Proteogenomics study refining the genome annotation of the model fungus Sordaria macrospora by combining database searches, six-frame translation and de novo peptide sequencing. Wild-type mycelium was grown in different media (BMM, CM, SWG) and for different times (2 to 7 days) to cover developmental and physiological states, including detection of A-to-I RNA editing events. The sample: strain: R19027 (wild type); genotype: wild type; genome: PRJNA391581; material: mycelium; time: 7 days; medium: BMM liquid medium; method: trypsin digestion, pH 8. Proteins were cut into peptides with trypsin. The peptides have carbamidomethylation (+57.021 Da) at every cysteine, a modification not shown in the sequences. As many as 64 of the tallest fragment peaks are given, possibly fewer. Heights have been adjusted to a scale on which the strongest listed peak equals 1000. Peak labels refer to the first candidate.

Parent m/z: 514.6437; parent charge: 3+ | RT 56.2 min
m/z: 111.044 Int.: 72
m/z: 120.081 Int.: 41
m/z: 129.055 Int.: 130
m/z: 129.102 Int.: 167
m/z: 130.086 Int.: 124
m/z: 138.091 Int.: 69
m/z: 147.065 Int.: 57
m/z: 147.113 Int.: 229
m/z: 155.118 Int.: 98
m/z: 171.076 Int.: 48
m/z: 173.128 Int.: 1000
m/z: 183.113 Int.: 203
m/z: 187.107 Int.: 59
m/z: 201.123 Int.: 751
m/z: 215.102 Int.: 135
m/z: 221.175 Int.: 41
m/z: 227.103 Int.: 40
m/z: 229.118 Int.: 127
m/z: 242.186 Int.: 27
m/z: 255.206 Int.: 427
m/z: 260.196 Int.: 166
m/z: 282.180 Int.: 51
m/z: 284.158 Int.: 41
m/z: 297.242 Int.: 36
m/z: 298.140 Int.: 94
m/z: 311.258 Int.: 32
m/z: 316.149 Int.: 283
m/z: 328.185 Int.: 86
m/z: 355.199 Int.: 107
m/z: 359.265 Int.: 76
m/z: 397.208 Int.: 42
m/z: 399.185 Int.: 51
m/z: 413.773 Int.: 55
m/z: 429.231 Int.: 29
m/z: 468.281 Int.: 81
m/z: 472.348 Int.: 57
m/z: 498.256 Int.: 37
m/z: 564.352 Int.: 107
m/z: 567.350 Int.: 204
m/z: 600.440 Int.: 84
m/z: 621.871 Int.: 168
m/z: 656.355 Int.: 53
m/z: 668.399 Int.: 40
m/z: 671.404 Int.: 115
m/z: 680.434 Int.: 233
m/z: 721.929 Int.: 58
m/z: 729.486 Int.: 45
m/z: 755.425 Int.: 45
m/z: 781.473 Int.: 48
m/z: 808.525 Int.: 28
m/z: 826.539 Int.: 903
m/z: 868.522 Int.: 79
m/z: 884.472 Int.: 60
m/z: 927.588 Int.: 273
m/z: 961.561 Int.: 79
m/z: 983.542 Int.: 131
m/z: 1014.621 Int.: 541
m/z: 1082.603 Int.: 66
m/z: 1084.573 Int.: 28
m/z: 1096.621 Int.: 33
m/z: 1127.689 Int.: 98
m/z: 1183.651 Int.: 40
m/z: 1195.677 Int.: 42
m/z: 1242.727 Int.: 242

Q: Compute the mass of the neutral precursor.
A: 1540.909 Da, from (m/z − 1.00728) × 3.

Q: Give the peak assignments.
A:
173.128  a2+
826.539  y7+
201.123  b2+
1014.621  y9+
316.149  internal TVD
927.588  y8+
1242.727  y11+
680.434  internal PEKIVL
147.113  y1+
567.350  internal PEKIV
183.113  b2-H2O+
621.871  y11++
129.102  y1-H2O+
260.196  y2+
215.102  internal VD
229.118  internal DL
130.086  y1-NH3+
671.404  y12++
355.199  internal PEK
564.352  y10++
1127.689  y10+
298.140  internal TVD-H2O
328.185  internal VDL
600.440  y5+
468.281  internal PEKI
359.265  y3+
187.107  internal VD-CO
721.929  y13++
472.348  y4+
413.773  y7++
282.180  b3-H2O+
729.486  y6+
397.208  b4-H2O+
227.103  internal PE
1183.651  b11+
429.231  internal TVDL
808.525  y7-H2O+
242.186  y2-H2O+

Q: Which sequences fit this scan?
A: VTVDLSTPEKIVLK
Chance of being right: 0.99

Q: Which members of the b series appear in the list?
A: b2 and b11.